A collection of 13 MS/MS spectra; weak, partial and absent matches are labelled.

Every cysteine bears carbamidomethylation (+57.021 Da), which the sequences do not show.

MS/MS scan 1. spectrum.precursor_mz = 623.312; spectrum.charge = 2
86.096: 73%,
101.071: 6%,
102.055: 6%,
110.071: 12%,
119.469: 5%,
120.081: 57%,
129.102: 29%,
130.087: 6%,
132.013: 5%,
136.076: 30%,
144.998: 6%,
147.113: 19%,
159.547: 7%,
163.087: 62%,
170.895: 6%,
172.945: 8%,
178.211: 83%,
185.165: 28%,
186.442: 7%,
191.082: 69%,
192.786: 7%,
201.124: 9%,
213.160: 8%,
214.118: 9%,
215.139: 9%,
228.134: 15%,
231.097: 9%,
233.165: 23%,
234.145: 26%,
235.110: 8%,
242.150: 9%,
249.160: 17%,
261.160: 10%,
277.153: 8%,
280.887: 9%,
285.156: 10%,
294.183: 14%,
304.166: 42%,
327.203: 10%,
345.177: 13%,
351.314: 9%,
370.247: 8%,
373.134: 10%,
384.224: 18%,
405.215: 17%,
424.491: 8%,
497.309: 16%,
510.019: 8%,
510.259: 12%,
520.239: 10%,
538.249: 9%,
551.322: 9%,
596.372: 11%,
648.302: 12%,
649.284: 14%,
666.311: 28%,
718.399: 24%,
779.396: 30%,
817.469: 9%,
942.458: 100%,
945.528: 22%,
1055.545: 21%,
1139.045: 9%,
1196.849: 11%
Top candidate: (+42.01)-FIYLQDEFK as its M+1 isotope - 0.99
Mods: acetylation on the N-terminus
Bond coverage: 7 of 8
Order not shown by the fragments: D6-E7
Assignments: 86.096: immonium L/I | 101.071: immonium Q | 102.055: immonium E | 120.081: immonium F | 129.102: y1-H2O+ | 130.087: y1-NH3+ | 136.076: immonium Y | 147.113: y1+ | 277.153: y2-NH3+ | 294.183: y2+ | 373.134: internal-QDE | 405.215: y3-H2O+ | 520.239: y4-H2O+ | 538.249: y4+ | 648.302: y5-H2O+ | 649.284: y5-NH3+ | 666.311: y5+ | 779.396: y6+ | 942.458: y7+ | 1055.545: y8+

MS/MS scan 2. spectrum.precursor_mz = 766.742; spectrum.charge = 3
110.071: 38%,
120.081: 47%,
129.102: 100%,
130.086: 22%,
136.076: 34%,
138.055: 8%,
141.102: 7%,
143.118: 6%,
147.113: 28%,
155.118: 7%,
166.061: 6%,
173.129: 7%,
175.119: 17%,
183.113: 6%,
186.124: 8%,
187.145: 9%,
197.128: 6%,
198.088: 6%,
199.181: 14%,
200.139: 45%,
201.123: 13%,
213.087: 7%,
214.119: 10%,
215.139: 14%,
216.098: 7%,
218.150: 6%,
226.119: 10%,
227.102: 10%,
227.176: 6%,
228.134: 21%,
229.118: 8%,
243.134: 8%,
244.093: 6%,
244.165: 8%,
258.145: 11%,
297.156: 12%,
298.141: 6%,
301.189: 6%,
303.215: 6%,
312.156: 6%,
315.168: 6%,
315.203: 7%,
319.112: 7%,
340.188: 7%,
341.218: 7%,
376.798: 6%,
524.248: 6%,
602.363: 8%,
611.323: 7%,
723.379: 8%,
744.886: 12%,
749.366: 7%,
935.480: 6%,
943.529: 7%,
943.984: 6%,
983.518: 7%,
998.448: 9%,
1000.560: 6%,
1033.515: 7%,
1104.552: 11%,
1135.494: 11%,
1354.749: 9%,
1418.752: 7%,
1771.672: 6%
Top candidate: unidentified

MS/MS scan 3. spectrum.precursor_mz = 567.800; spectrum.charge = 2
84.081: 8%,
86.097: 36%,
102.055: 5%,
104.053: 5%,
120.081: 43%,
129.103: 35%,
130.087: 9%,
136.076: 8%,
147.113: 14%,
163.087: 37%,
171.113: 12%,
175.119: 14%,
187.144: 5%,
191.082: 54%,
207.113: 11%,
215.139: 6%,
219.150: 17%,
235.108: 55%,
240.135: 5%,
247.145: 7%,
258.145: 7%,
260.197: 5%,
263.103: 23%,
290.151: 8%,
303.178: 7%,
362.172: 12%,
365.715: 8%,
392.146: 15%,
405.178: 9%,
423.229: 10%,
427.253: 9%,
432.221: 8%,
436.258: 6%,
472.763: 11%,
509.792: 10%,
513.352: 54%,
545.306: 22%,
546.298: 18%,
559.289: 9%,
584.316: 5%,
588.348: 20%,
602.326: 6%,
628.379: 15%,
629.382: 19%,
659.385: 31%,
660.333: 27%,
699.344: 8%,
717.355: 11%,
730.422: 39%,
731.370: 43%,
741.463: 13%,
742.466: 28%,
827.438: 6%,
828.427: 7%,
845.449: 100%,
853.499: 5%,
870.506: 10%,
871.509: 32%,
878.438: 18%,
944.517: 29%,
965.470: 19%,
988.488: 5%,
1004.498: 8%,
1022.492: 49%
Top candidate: (+42.01)-FVDAAGRIDK as its M+1 isotope - 0.90
Mods: acetylation on the N-terminus
Bond coverage: 6 of 9
Order not shown by the fragments: G6-D9
Assignments: 84.081: immonium K-NH3 | 86.097: immonium L/I | 120.081: immonium F | 129.103: y1-H2O+ | 130.087: y1-NH3+ | 147.113: y1+ | 365.715: y7++ | 423.229: y8++ | 472.763: y9++ | 588.348: y5+ | 659.385: y6+ | 730.422: y7+ | 827.438: y8-H2O+ | 828.427: y8-NH3+ | 845.449: y8+ | 944.517: y9+

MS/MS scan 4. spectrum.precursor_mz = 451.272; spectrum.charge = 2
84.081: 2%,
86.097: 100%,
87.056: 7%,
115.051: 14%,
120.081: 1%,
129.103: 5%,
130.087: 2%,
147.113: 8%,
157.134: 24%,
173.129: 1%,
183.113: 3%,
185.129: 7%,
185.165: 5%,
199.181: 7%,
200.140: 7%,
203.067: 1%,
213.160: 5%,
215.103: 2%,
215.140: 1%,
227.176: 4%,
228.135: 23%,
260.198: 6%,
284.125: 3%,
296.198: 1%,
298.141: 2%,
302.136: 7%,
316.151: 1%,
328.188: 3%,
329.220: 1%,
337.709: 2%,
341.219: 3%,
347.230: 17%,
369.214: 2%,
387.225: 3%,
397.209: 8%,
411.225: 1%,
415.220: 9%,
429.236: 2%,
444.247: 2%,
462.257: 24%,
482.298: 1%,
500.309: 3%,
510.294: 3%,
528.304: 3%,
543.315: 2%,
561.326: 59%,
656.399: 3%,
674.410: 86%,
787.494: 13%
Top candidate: (+42.01)-AIIVDSLK as its M+1 isotope - 0.90
Mods: acetylation on the N-terminus
Bond coverage: 7 of 7
Order not shown by the fragments: none
Assignments: 84.081: immonium K-NH3 | 86.097: immonium L/I | 129.103: y1-H2O+ | 130.087: y1-NH3+ | 147.113: y1+ | 185.165: internal-IV-CO | 199.181: internal-II-CO | 203.067: internal-DS | 213.160: internal-IV | 215.103: internal-VD | 227.176: internal-II | 260.198: y2+ | 284.125: internal-VDS-H2O | 298.141: internal-DSL-H2O | 302.136: internal-VDS | 316.151: internal-DSL | 328.188: internal-IVD | 329.220: y3-H2O+ | 337.709: y6++ | 347.230: y3+ | 415.220: internal-IVDS | 444.247: y4-H2O+ | 462.257: y4+ | 543.315: y5-H2O+ | 561.326: y5+ | 656.399: y6-H2O+ | 674.410: y6+ | 787.494: y7+

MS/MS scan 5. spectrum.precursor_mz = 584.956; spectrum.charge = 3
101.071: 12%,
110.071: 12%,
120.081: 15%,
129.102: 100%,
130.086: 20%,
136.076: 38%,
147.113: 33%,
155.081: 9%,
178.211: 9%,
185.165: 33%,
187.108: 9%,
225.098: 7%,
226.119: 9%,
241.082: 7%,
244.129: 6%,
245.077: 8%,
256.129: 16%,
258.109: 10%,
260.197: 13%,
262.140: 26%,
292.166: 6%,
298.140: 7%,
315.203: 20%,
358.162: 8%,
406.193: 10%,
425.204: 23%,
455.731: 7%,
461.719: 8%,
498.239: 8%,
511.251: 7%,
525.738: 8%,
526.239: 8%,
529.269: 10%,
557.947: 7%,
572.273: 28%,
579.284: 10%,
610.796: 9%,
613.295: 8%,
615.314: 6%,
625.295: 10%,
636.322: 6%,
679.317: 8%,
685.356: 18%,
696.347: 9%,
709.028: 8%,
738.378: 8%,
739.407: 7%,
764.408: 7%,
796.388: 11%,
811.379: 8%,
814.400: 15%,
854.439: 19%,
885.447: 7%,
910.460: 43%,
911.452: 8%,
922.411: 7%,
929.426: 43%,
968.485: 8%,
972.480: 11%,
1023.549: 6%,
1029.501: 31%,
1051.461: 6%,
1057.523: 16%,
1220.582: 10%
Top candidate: unidentified

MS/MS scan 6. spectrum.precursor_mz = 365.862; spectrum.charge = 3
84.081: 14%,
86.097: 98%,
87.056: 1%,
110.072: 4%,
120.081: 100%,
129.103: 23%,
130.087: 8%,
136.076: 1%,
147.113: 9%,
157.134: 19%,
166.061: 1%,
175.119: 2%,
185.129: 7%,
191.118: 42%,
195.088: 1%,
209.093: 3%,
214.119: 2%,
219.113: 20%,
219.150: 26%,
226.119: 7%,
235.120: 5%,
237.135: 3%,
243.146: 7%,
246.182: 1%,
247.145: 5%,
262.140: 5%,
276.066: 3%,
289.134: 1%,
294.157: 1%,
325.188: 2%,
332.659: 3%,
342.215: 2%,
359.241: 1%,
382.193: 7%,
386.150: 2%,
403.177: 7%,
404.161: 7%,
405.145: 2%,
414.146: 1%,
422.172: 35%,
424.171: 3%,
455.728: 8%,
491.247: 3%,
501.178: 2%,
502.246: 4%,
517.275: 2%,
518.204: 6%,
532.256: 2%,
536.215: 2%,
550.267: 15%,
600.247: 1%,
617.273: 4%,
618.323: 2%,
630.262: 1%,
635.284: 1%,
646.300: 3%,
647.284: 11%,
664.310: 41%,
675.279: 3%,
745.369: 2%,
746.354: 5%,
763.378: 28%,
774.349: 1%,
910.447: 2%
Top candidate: LAFVNKCDK as its M+1 isotope - 0.99
Mods: only the fixed ones
Bond coverage: 8 of 8
Order not shown by the fragments: none
Assignments: 84.081: immonium K-NH3 | 86.097: immonium L/I | 87.056: immonium N | 120.081: immonium F | 129.103: y1-H2O+ | 130.087: y1-NH3+ | 147.113: y1+ | 157.134: a2+ | 185.129: b2+ | 191.118: internal-AF-CO | 214.119: internal-VN | 219.113: internal-AF | 219.150: internal-FV-CO | 243.146: internal-NK | 247.145: internal-FV | 262.140: y2+ | 276.066: internal-CD | 289.134: internal-KC | 332.659: y5++ | 342.215: internal-VNK | 382.193: y6++ | 403.177: internal-NKC | 404.161: y3-H2O+ | 405.145: y3-NH3+ | 422.172: y3+ | 455.728: y7++ | 491.247: y8++ | 502.246: internal-VNKC | 518.204: internal-NKCD | 532.256: y4-H2O+ | 550.267: y4+ | 646.300: y5-H2O+ | 647.284: y5-NH3+ | 664.310: y5+ | 745.369: y6-H2O+ | 746.354: y6-NH3+ | 763.378: y6+ | 910.447: y7+

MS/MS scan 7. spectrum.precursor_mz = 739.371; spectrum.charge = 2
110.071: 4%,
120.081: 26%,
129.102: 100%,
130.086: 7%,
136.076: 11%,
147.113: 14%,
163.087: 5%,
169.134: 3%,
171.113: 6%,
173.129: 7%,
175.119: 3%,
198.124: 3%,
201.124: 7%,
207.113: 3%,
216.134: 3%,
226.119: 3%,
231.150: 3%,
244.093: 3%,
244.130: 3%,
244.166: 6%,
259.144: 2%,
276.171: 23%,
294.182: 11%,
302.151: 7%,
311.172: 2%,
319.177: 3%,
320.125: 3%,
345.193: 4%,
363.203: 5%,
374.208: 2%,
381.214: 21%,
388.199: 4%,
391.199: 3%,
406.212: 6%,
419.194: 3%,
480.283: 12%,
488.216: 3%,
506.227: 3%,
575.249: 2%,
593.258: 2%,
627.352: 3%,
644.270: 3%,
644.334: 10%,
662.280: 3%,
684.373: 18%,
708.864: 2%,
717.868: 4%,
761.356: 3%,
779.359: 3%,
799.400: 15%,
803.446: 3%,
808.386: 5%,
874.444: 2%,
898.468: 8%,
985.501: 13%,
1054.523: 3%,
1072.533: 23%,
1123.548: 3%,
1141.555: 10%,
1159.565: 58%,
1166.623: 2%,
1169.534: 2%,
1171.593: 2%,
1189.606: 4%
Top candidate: (+42.01)-FKSSSVDGFVSFK as its M+1 isotope - 0.99
Mods: acetylation on the N-terminus
Bond coverage: 12 of 12
Order not shown by the fragments: none
Assignments: 120.081: immonium F | 129.102: y1-H2O+ | 130.086: y1-NH3+ | 147.113: y1+ | 198.124: internal-KS-H2O | 216.134: internal-KS | 276.171: y2-H2O+ | 294.182: y2+ | 320.125: internal-DGF | 363.203: y3-H2O+ | 381.214: y3+ | 391.199: y7-H2O++ | 419.194: internal-VDGF | 480.283: y4+ | 627.352: y5+ | 644.334: y12++ | 684.373: y6+ | 799.400: y7+ | 898.468: y8+ | 985.501: y9+ | 1054.523: y10-H2O+ | 1072.533: y10+ | 1141.555: y11-H2O+ | 1159.565: y11+

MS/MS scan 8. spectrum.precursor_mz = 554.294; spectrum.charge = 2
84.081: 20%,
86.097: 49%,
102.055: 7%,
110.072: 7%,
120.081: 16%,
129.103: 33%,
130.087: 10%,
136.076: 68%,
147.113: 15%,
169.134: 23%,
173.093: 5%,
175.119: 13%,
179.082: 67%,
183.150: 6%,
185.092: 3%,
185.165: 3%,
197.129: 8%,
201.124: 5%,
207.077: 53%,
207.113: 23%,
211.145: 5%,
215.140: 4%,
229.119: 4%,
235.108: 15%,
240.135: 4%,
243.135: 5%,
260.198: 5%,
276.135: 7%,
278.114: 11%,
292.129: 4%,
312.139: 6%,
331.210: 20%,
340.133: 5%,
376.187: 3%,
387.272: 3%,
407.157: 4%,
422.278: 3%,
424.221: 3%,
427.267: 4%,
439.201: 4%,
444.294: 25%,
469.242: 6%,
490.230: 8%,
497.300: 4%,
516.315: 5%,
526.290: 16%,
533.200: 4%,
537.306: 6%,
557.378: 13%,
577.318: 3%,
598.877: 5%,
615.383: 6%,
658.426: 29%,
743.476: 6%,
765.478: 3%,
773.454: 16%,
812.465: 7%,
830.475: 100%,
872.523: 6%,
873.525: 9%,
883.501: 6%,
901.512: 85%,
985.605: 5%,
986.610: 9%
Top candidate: (+42.01)-YAGDTILGVR as its M+1 isotope - 0.90
Mods: acetylation on the N-terminus
Bond coverage: 8 of 9
Order not shown by the fragments: G8-V9
Assignments: 86.097: immonium L/I | 136.076: immonium Y | 175.119: y1+ | 197.129: internal-TI-H2O | 215.140: internal-TI | 331.210: y3+ | 427.267: y4-NH3+ | 444.294: y4+ | 557.378: y5+ | 658.426: y6+ | 773.454: y7+ | 812.465: y8-H2O+ | 830.475: y8+ | 883.501: y9-H2O+ | 901.512: y9+

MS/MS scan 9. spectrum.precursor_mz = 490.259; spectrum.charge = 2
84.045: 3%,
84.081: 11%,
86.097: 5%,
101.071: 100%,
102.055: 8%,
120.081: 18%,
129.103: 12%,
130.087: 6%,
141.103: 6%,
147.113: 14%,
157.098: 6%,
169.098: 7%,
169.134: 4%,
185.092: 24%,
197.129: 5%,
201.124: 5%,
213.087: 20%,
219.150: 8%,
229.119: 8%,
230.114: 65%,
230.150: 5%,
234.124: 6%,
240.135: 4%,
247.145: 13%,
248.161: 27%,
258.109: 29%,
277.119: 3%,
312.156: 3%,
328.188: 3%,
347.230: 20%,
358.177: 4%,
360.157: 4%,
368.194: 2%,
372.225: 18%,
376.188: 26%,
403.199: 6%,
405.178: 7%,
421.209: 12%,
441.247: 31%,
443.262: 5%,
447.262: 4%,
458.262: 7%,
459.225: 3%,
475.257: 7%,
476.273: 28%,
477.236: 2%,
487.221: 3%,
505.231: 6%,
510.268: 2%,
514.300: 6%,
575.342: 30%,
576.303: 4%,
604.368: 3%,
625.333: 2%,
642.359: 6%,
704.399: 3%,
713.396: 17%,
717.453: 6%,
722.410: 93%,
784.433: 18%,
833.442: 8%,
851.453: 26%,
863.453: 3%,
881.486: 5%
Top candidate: unassigned

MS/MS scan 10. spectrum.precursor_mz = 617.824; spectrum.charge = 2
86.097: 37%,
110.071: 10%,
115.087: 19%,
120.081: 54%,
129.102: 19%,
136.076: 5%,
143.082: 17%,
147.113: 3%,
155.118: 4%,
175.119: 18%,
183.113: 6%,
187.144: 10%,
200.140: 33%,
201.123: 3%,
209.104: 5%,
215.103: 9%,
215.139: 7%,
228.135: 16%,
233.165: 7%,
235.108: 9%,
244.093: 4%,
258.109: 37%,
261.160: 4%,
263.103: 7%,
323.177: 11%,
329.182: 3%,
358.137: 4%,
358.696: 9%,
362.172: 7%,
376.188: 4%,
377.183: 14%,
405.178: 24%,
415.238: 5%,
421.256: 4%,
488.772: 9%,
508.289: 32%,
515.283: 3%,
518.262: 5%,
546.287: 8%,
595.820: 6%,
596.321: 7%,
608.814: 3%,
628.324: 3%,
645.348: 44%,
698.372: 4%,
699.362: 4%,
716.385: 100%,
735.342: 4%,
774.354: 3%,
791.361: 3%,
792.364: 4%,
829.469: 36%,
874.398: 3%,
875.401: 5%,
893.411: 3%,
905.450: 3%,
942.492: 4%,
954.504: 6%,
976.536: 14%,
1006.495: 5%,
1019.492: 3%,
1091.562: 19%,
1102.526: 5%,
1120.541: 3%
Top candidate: (+42.01)-VDFIAHSFVR as its M+2 isotope - 0.90
Mods: acetylation on the N-terminus
Bond coverage: 8 of 9
Order not shown by the fragments: F8-V9
Assignments: 86.097: immonium L/I | 110.071: immonium H | 120.081: immonium F | 175.119: y1+ | 209.104: internal-AH | 233.165: internal-FI-CO | 235.108: internal-SF | 261.160: internal-FI | 263.103: internal-DF | 323.177: y5++ | 358.696: y6++ | 376.188: a3+ | 415.238: y7++ | 421.256: y3+ | 488.772: y8++ | 508.289: y4+ | 546.287: y9++ | 628.324: y5-NH3+ | 645.348: y5+ | 698.372: y6-H2O+ | 699.362: y6-NH3+ | 716.385: y6+ | 829.469: y7+ | 976.536: y8+ | 1091.562: y9+

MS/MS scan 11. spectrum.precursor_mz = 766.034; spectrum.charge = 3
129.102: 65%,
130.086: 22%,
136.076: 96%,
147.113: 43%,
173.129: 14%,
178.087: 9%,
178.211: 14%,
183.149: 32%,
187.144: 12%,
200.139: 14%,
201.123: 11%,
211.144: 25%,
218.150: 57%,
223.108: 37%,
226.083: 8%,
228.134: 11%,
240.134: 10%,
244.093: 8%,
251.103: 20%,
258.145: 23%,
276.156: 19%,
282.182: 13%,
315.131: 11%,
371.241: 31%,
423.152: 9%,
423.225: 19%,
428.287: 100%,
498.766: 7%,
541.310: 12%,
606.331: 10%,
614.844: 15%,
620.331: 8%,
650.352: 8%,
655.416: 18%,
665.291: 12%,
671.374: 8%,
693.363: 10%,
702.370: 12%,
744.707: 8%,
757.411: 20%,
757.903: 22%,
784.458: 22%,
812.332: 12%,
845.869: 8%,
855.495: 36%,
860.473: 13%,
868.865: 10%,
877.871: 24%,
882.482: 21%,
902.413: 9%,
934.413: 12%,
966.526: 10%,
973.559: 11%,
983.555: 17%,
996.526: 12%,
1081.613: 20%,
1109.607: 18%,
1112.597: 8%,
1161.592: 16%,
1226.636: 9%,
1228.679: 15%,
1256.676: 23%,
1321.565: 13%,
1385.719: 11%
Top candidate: YSGDKNM(+15.99)KENEQAENLPIAK as its M+1 isotope - 0.98
Mods: oxidation on M7
Bond coverage: 14 of 19
Order not shown by the fragments: Y1-S2, G3-D4, K5-N6, K8-E9, P17-I18
Assignments: 129.102: y1-H2O+ | 130.086: y1-NH3+ | 136.076: immonium Y | 147.113: y1+ | 183.149: internal-LP-CO | 200.139: y2-H2O+ | 201.123: y2-NH3+ | 211.144: internal-LP | 218.150: y2+ | 223.108: a2+ | 226.083: internal-EN-H2O | 228.134: internal-NL | 240.134: internal-KE-H2O | 244.093: internal-EN | 251.103: b2+ | 258.145: internal-KE | 282.182: internal-PIA | 315.131: internal-AEN | 423.152: b4+ | 428.287: y4+ | 655.416: y6+ | 665.291: b6+ | 784.458: y7+ | 812.332: b7+ | 855.495: y8+ | 868.865: b15-H2O++ | 877.871: b15++ | 934.413: b16++ | 966.526: y9-NH3+ | 983.555: y9+ | 1112.597: y10+ | 1226.636: y11+

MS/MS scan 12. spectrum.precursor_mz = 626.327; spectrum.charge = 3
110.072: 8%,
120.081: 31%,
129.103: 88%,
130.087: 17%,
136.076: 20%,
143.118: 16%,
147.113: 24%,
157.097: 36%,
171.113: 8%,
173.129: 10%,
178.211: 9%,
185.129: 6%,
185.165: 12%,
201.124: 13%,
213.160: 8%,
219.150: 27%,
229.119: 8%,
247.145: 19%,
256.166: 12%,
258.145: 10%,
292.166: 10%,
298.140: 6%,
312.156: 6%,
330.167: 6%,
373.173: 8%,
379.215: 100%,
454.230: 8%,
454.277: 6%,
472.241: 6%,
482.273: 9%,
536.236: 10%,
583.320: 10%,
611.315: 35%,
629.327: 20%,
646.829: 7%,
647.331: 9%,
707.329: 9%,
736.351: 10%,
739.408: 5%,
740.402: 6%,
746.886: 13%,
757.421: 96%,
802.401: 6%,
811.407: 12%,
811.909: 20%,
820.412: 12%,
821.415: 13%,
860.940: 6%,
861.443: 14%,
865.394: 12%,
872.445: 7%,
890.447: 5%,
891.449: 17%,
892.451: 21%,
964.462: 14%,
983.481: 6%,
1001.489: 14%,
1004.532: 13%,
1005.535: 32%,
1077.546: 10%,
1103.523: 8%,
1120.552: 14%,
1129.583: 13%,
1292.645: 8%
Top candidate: (+42.01)-LVESLYKEDPREVEK as its M+1 isotope - 0.99
Mods: acetylation on the N-terminus
Bond coverage: 9 of 14
Order not shown by the fragments: S4-L5, P10-E14
Assignments: 129.103: y1-H2O+ | 130.087: y1-NH3+ | 136.076: immonium Y | 147.113: y1+ | 258.145: y2-H2O+ | 312.156: internal-ESL-H2O | 330.167: internal-ESL | 373.173: internal-KED | 379.215: y6++ | 482.273: internal-PREV | 536.236: internal-YKED | 611.315: internal-PREVE | 646.829: y10++ | 647.331: y10++ 13C | 739.408: y6-H2O+ | 740.402: y6-H2O+ 13C | 746.886: y12++ | 757.421: y6+ | 802.401: y13-H2O++ | 811.407: y13++ | 811.909: y13++ 13C | 860.940: y14++ | 861.443: y14++ 13C | 872.445: y7+ | 983.481: y8-H2O+ | 1001.489: y8+ | 1004.532: b8+ | 1005.535: b8+ 13C | 1129.583: y9+ | 1292.645: y10+

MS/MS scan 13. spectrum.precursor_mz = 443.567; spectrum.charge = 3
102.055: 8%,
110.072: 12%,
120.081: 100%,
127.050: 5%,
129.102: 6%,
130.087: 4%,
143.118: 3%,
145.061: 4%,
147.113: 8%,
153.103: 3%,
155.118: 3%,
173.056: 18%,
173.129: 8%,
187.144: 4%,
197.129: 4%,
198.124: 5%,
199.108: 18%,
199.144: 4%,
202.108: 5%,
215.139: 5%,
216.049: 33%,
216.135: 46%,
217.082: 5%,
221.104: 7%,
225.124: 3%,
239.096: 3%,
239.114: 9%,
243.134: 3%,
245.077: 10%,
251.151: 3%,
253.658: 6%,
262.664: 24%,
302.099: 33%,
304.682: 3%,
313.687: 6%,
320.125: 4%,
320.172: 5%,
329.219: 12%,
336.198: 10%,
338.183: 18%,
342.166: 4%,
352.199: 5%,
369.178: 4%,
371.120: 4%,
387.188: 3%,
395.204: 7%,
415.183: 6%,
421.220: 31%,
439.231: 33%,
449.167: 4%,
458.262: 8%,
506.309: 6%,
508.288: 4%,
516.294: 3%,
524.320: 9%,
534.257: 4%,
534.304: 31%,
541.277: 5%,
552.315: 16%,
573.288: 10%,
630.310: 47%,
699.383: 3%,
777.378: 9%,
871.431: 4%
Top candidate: unknown

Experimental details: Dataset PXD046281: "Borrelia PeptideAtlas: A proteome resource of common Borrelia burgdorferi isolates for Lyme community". Organism of origin: Borreliella burgdorferi.